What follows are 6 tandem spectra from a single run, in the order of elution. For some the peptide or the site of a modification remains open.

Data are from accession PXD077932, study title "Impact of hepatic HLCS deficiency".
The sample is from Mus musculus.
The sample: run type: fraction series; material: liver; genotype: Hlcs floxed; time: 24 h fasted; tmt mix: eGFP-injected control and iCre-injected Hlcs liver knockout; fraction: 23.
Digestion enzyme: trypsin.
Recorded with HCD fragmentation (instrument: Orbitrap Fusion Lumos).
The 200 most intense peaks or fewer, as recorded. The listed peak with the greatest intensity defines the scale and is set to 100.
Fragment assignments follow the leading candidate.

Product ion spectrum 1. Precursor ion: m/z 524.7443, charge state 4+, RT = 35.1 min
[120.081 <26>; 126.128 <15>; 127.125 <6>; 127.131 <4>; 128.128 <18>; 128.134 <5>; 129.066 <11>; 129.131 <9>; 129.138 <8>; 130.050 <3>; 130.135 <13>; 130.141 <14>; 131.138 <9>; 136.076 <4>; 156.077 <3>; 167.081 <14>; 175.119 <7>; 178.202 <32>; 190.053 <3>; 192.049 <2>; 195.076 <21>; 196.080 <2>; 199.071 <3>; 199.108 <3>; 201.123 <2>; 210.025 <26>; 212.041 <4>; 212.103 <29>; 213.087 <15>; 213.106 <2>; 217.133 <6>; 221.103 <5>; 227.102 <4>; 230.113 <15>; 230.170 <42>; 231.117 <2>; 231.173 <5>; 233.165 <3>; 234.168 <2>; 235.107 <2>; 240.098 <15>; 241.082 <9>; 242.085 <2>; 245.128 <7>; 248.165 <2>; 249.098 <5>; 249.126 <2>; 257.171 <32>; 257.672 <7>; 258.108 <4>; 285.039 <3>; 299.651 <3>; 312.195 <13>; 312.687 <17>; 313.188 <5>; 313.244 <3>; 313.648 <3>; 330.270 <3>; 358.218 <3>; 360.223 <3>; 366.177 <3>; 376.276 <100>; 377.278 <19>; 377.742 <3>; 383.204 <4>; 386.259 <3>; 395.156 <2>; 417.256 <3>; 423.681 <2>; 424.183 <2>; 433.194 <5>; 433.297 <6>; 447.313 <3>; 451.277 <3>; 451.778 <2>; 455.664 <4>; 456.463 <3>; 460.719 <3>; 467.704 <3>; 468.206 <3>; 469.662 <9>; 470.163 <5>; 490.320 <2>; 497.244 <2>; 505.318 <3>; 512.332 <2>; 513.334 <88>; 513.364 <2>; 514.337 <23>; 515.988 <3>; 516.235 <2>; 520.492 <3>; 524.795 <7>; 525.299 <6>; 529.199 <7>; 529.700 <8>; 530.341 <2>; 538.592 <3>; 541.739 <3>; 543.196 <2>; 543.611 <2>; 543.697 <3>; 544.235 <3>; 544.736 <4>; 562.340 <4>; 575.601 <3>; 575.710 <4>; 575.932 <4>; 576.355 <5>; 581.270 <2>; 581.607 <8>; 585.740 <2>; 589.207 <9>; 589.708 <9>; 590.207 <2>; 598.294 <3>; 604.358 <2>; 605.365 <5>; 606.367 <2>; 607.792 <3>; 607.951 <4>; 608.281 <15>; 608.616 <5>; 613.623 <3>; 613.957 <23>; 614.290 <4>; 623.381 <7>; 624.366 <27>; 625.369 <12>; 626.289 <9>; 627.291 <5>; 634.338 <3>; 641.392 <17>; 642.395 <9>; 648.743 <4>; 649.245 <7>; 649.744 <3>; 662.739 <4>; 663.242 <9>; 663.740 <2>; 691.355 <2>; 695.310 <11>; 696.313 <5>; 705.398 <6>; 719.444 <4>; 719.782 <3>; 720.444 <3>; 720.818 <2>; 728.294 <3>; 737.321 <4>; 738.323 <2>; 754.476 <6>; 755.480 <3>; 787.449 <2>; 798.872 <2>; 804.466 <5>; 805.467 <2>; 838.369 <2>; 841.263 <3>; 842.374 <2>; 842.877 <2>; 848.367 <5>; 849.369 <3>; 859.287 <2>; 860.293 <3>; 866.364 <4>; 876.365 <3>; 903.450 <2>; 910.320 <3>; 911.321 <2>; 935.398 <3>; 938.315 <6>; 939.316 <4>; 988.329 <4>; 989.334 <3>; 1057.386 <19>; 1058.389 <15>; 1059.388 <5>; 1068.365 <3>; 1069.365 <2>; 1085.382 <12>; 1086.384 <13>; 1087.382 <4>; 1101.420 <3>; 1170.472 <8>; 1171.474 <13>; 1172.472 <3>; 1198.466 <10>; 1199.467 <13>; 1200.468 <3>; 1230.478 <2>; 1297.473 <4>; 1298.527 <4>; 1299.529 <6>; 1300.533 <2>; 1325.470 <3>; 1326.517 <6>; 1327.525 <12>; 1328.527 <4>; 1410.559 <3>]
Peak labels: no assignments
Sequence: unidentified

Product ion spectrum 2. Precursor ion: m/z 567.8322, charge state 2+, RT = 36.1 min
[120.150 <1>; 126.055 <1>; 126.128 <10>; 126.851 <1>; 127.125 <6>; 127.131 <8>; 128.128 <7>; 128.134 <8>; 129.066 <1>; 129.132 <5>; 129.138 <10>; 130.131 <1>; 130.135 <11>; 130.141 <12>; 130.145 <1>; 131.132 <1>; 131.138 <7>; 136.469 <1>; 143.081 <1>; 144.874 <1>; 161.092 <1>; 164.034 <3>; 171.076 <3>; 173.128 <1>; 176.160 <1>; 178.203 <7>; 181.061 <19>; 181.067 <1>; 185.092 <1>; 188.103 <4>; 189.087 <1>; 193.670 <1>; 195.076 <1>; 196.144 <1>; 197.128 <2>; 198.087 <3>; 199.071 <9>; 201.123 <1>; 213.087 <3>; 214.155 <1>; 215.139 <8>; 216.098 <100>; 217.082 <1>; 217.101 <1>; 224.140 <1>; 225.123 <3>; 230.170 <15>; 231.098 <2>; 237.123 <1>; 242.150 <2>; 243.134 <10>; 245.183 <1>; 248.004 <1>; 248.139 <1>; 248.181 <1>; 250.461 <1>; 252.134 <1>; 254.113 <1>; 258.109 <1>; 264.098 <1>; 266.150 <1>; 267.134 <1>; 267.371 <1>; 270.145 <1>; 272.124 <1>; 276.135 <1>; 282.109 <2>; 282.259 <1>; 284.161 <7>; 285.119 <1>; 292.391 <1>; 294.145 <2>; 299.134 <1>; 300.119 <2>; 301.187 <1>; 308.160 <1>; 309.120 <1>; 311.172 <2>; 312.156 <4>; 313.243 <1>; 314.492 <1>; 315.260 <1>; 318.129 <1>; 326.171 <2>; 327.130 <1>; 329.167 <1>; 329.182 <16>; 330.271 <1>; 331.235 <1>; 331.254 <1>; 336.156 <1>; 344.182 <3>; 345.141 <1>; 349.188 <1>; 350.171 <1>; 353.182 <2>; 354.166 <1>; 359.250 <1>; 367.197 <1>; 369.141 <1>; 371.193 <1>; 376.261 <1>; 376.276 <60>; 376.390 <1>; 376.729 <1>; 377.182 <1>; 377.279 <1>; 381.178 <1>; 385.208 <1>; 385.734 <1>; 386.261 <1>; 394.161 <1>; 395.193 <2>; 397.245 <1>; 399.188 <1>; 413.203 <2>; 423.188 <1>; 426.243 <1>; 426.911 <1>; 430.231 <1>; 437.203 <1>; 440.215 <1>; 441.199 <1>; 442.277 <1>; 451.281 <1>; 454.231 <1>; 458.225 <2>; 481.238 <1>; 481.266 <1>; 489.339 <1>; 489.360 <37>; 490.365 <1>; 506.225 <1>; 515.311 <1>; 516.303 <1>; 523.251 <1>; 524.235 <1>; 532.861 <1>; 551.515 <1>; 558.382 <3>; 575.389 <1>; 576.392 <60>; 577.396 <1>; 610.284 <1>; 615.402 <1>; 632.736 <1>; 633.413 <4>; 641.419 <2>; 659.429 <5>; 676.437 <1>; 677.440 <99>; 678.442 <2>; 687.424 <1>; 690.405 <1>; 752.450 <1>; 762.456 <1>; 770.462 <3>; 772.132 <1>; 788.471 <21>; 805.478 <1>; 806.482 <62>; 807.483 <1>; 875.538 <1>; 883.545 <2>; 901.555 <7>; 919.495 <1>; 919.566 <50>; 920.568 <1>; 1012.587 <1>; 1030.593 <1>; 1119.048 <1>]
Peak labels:
376.276 y1 +K(+229.16)
489.360 y2 +L
677.440 y4 +ST
258.109 b2 +(+42.01)-SQ
371.193 b3 +L
458.225 b4 +S
359.250 y1-NH3
659.429 y4-H2O
353.182 b3-H2O
354.166 b3-NH3
440.215 b4-H2O
441.199 b4-NH3
430.231 a4
311.172 int QLS-H2O
329.182 int QLS
230.170 tag ion
126.128 tag reporter
127.125 tag reporter
127.131 tag reporter
128.128 tag reporter
128.134 tag reporter
129.132 tag reporter
129.138 tag reporter
130.131 tag reporter
130.135 tag reporter
130.141 tag reporter
130.145 tag reporter
131.132 tag reporter
131.138 tag reporter
490.365 y2 M+1
678.442 y4 M+1
Sequence: (+42.01)-SQLSSTLK(+229.16)
Estimated confidence: 0.45
Alternative assignments: (+42.01)-SLQSSTLK(+229.16) (prob. 0.35); (+42.01)-SQLSTSLK(+229.16) (prob. 0.15)

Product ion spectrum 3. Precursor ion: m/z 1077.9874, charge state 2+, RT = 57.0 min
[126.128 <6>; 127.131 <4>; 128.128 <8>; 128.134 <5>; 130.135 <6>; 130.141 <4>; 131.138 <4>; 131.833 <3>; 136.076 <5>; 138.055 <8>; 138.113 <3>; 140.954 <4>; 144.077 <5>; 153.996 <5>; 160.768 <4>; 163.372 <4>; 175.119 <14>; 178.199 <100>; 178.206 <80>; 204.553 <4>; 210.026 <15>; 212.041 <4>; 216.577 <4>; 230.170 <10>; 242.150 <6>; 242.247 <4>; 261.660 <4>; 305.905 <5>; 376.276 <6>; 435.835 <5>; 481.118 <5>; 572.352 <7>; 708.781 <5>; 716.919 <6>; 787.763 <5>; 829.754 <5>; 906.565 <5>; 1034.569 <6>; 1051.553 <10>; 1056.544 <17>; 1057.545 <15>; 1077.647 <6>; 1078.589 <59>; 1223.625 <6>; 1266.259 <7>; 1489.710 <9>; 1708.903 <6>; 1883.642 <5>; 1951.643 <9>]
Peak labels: no assignments
Sequence: unassigned

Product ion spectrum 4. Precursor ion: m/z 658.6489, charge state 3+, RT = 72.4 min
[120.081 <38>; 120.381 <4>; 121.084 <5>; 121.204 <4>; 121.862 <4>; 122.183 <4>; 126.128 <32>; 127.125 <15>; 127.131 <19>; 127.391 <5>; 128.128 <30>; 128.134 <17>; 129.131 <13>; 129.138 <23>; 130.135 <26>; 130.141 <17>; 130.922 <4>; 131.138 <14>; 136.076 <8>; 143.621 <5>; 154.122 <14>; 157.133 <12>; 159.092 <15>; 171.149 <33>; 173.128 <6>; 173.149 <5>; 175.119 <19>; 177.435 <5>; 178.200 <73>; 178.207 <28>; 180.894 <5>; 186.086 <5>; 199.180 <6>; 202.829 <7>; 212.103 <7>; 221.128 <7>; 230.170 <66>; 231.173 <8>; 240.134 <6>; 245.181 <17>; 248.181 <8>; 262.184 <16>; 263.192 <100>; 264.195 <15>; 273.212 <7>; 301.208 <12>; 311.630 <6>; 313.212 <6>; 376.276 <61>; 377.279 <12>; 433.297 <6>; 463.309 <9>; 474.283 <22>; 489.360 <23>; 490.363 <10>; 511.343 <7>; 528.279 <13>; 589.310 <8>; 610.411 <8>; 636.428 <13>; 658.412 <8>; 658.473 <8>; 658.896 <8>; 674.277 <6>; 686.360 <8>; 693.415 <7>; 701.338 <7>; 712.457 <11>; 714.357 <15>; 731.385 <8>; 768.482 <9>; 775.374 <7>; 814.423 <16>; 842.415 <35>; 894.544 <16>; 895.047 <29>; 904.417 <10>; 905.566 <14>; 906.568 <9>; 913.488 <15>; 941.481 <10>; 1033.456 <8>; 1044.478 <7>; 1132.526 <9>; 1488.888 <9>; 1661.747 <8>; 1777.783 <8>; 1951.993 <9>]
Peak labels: no assignments
Sequence: no peptide assigned

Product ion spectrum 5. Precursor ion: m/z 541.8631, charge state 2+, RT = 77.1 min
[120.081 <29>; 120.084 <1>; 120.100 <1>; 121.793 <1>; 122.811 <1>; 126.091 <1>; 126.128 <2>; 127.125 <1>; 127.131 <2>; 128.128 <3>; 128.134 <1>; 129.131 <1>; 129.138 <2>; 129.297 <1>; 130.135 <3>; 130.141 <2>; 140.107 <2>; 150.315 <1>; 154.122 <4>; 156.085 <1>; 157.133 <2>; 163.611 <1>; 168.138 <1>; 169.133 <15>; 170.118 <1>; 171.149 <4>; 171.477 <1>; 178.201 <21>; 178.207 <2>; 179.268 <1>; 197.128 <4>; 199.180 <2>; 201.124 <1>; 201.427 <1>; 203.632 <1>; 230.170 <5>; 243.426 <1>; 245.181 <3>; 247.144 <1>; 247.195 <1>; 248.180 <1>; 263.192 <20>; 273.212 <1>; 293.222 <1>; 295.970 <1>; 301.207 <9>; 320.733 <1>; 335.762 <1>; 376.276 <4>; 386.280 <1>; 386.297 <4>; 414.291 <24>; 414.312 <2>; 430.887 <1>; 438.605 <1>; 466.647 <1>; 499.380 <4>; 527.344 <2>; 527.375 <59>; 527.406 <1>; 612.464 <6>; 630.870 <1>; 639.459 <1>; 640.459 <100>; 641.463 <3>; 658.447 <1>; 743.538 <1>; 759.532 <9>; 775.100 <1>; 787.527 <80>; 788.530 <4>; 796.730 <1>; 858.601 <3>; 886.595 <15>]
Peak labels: no assignments
Sequence: no confident match

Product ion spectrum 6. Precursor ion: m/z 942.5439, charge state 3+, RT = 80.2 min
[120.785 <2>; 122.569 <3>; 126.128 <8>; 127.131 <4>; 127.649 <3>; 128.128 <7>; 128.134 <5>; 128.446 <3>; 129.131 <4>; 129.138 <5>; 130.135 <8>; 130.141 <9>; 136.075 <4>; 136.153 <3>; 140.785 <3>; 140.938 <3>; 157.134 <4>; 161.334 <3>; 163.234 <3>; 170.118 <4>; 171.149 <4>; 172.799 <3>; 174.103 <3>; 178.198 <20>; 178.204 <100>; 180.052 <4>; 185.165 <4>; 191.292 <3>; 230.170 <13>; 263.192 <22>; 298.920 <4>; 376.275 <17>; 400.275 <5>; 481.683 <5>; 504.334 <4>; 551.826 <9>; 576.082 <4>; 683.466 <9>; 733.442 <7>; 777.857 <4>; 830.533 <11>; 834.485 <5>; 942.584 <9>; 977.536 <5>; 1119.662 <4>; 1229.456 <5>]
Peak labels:
376.275 y1 +K(+229.16)
504.334 y2 +Q
733.442 y4 +TQ
834.485 y5 +T
1119.662 y8 +TAL
683.466 b5
830.533 b6 +F
136.075 Imm-Y
230.170 tag ion
126.128 tag reporter
127.131 tag reporter
128.128 tag reporter
128.134 tag reporter
129.131 tag reporter
129.138 tag reporter
130.135 tag reporter
130.141 tag reporter
Sequence: (+229.16)-IILGGFSQGGALSLYTALTTQQK(+229.16)
Estimated confidence: 0.90